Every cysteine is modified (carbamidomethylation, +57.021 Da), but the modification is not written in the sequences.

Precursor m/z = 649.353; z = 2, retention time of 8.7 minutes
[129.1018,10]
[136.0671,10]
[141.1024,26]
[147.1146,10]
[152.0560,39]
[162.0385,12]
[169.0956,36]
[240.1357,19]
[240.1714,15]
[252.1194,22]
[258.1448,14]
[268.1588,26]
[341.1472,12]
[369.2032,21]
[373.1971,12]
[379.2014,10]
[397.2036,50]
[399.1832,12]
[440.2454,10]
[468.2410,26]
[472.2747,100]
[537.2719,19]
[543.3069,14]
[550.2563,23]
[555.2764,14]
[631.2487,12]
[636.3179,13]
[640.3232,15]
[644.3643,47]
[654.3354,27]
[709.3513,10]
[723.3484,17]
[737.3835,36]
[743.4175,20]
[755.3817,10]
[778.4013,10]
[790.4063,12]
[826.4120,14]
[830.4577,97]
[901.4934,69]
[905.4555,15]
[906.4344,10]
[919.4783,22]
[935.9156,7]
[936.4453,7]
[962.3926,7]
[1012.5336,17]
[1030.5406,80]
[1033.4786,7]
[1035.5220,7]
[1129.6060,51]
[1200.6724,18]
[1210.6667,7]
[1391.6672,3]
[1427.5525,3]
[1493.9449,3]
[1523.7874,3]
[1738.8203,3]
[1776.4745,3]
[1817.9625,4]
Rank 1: PAVEASVTAPVEK
How sure: 99%
Calculated mass: 1296.6925 Da | Intensity explained: 69% | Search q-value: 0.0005 | Residues whose order the peaks leave open: P1-A2, P10-E12
Fragment assignments: y1-H2O+ (129.1018); a2+ (141.1024); y1+ (147.1146); b2+ (169.0956); a3+ (240.1714); y2-H2O+ (258.1448); b3+ (268.1588); b4-H2O+ (379.2014); b4+ (397.2036); a5+ (440.2454); b5+ (468.2410); y4+ (472.2747); b6-H2O+ (537.2719); y5+ (543.3069); b6+ (555.2764); y6+ (644.3643); b7+ (654.3354); b8-H2O+ (737.3835); y7+ (743.4175); b8+ (755.3817); b9+ (826.4120); y8+ (830.4577); y9+ (901.4934); b10-H2O+ (905.4555); y10-H2O+ (1012.5336); y10+ (1030.5406); y11+ (1129.6060)

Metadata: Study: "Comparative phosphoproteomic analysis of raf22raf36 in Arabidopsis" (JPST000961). The sample material stems from Arabidopsis thaliana. Digestion of the proteins employed trypsin. Spectra were acquired on TripleTOF 5600.